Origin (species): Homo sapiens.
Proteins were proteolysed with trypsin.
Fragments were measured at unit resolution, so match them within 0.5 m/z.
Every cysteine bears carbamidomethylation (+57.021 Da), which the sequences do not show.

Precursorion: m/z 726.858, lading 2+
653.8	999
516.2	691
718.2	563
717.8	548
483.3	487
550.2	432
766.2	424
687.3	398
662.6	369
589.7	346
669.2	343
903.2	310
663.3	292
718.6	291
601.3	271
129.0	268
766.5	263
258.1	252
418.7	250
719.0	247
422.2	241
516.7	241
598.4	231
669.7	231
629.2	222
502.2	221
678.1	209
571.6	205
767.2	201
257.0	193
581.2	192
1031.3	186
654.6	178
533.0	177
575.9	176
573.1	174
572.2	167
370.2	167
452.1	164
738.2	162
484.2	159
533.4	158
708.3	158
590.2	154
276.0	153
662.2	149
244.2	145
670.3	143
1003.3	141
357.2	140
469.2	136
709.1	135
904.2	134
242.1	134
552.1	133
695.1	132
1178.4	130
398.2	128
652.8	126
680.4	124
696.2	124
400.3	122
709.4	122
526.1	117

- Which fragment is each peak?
  129.0 y(1)-H2O, 257.0 y(2)-H2O, 258.1 y(2)-NH3, 422.2 y(3), 502.2 a(5), 516.2 b(9)++, 550.2 y(4), 589.7 b(10)++, 629.2 b(6), 653.8 b(11)++, 669.2 y(11)++ or y(5)-H2O, 687.3 y(5), 718.2 parent-H2O++, 766.2 b(7), 903.2 b(8), 904.2 b(8) iso1, 1003.3 a(9), 1031.3 b(9), 1178.4 b(10)

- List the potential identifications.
  * DRSGNVHHQFQK	0.99

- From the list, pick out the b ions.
  b6, b7, b8, b9, b10 and b11.